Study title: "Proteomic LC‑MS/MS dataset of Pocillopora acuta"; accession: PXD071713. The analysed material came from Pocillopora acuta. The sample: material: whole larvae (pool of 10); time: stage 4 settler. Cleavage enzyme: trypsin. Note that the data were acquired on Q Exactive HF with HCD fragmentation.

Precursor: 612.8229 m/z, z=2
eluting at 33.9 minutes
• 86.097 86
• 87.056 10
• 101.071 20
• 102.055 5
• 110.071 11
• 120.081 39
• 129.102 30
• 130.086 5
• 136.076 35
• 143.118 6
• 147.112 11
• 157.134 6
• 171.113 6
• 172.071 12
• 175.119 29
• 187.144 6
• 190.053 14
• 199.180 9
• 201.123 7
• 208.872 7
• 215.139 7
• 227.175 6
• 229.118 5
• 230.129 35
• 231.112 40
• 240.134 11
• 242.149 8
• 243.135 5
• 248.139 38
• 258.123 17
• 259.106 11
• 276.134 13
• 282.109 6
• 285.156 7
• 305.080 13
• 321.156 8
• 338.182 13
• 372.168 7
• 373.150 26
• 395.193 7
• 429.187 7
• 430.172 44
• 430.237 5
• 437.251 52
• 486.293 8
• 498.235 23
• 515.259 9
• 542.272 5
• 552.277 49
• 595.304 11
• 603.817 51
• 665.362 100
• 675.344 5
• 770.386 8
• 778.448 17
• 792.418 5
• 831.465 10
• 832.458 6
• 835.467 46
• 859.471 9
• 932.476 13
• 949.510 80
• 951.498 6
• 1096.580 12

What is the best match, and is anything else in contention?
QFNGIIDVYR (99%)

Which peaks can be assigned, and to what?
86.097 Imm-L/I | 87.056 Imm-N | 101.071 a1 | 120.081 Imm-F | 136.076 Imm-Y | 143.118 internal-GI-CO | 171.113 internal-GI | 172.071 internal-NG | 175.119 y1 | 199.180 internal-II-CO | 201.123 internal-ID-CO | 227.175 internal-II | 229.118 internal-ID | 248.139 a2 | 258.123 b2-H2O | 259.106 b2-NH3 | 276.134 b2 | 285.156 internal-NGI | 321.156 y2-NH3 | 338.182 y2 | 372.168 b3-H2O | 373.150 b3-NH3 | 429.187 b4-H2O | 430.172 b4-NH3 | 437.251 y3 | 542.272 b5-H2O | 552.277 y4 | 603.817 precursor-H2O++ | 665.362 y5 | 770.386 b7-H2O | 778.448 y6 | 835.467 y7 | 932.476 y8-NH3 | 949.510 y8 | 1096.580 y9